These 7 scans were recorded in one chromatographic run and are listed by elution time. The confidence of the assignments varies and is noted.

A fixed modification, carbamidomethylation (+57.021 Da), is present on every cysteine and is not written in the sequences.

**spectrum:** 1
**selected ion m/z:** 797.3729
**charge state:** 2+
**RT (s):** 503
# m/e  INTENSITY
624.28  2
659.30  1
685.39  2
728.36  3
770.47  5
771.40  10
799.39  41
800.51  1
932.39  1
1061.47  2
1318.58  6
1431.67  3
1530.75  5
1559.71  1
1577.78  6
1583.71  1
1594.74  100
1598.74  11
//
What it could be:
* YLAAD(-18.01)KDGNVTCER (very low, 15%)
* YLAADKD(-18.01)GNVTCER (very low, 10%)
* YLAADKDGNVT(-18.01)CER (very low, 10%)
* other (moderate, 65%)
The site of the modification is ambiguous.
Ion assignments for the leading candidate: 659.30 -> y12(2+) | 932.39 -> y8-18 | 1061.47 -> y9-17

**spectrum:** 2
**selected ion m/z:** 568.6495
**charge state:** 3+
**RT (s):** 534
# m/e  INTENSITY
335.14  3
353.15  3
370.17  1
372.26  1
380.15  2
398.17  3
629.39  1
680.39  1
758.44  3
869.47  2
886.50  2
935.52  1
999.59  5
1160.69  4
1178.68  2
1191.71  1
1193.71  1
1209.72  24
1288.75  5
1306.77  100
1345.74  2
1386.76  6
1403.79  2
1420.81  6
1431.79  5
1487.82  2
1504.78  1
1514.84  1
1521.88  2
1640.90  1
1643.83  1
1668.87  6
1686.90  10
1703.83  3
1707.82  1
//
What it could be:
* (-18.01)-EATNPPIIQEEKPKK (moderate, 65%)
* other (very low, 35%)
Ion assignments: 372.26 -> y3 | 629.39 -> y5 | 758.44 -> y6 | 886.50 -> y7 | 999.59 -> y8 | 1209.72 -> y10 | 1306.77 -> y11 | 1420.81 -> y12 | 1521.88 -> y13 | 398.17 -> b4 | 869.47 -> y7-17 | 1191.71 -> y10-18 | 1288.75 -> y11-18 | 1403.79 -> y12-17 | 380.15 -> b4-18 | 370.17 -> a4

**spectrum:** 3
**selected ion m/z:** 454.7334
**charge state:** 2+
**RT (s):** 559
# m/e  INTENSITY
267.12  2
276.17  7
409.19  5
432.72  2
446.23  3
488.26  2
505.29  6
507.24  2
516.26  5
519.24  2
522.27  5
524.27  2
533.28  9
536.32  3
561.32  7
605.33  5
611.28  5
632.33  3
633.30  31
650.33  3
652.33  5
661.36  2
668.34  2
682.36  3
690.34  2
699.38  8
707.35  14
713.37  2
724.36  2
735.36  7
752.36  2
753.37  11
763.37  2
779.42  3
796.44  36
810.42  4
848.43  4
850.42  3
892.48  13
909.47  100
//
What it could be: none found

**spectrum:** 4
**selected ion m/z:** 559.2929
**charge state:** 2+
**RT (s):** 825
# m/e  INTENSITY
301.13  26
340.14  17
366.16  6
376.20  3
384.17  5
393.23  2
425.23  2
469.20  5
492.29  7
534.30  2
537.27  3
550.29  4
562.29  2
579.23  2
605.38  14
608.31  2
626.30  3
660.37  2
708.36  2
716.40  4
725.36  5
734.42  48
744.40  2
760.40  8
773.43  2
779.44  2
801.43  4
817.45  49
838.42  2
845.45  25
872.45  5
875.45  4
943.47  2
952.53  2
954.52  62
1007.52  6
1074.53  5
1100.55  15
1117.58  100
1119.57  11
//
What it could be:
* YHT(-18.01)EIVFAR (high, 90%)
Modifications: dehydration on T3 | Share of listed intensity explained: 72% | Backbone bonds with an ion: 7 of 8 | From protein: Sodium/potassium-transporting ATPase subunit alpha-1 (Atp1a1, Q8VDN2) | Residues: 684-692 | Taxon: Mus musculus
Ion assignments: 393.23 -> y3 | 492.29 -> y4 | 605.38 -> y5 | 734.42 -> y6 | 817.45 -> y7 | 954.52 -> y8 | 301.13 -> b2 | 384.17 -> b3 | 626.30 -> b5 | 725.36 -> b6 | 943.47 -> b8 | 376.20 -> y3-17 | 716.40 -> y6-18 | 366.16 -> b3-18 | 550.29 -> parent-18(2+) | 1117.58 -> parent

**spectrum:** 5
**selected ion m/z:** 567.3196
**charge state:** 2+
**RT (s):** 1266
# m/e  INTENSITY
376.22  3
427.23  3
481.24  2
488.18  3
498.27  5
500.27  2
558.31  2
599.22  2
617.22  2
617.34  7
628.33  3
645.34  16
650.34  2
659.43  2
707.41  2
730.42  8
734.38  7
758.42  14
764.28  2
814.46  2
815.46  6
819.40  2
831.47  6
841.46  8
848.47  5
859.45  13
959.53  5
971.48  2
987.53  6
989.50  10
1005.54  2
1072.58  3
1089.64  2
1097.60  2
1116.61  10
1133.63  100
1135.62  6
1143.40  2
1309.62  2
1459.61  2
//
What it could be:
* (+27.99)-RLEAFLTQK (moderate, 70%)
* other (very low, 30%)
Ion assignments: 376.22 -> y3 | 707.41 -> y6 | 427.23 -> b3 | 498.27 -> b4 | 645.34 -> b5 | 758.42 -> b6 | 987.53 -> b8 | 481.24 -> b4-17 | 841.46 -> b7-18 | 617.34 -> a5 | 730.42 -> a6 | 959.53 -> a8 | 558.31 -> parent-18(2+) | 1133.63 -> parent

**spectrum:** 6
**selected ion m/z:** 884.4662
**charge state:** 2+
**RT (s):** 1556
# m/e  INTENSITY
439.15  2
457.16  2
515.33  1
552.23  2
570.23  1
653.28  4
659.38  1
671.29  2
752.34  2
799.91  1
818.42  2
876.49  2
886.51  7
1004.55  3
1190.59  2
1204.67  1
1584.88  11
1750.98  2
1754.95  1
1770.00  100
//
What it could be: none found

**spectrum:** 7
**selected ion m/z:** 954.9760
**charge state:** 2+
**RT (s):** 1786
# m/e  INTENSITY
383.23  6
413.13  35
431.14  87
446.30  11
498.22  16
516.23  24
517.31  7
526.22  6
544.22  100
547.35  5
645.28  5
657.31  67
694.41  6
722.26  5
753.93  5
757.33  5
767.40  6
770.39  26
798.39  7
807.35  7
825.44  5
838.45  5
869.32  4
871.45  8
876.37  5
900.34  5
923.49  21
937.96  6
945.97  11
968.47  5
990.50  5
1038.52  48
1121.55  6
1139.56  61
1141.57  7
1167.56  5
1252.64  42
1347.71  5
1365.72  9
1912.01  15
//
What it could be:
* (+27.99)-EASDIILTDDNFTSIVK (high, 90%)
Modifications: formylation on the N-terminus | Share of listed intensity explained: 82% | Backbone bonds with an ion: 9 of 16
Ion assignments: 446.30 -> y4 | 547.35 -> y5 | 694.41 -> y6 | 923.49 -> y8 | 1038.52 -> y9 | 1139.56 -> y10 | 1252.64 -> y11 | 1365.72 -> y12 | 431.14 -> b4 | 544.22 -> b5 | 657.31 -> b6 | 770.39 -> b7 | 871.45 -> b8 | 1121.55 -> y10-18 | 1347.71 -> y12-18 | 413.13 -> b4-18 | 526.22 -> b5-18 | 968.47 -> b9-18 | 516.23 -> a5 | 945.97 -> parent-18(2+)

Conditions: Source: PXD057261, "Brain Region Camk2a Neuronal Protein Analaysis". The sample was prepared from Mus musculus. Camk2a+ excitatory neurons in mice were labelled in vivo with a cell-type-specific BONCAT tool (mutant PheRS expressed under Camk2a-Cre), brain regions were dissected, and labelled nascent proteins were enriched and analysed by LC-MS. These runs compare cortex from a BONCAT transgenic mouse with a wild-type background control to identify labelled neuronal proteins. The sample: extract: BONCAT-labelled protein enrichment (DBCO beads). The protease used was trypsin. The experiment used timsTOF Pro as its mass spectrometer.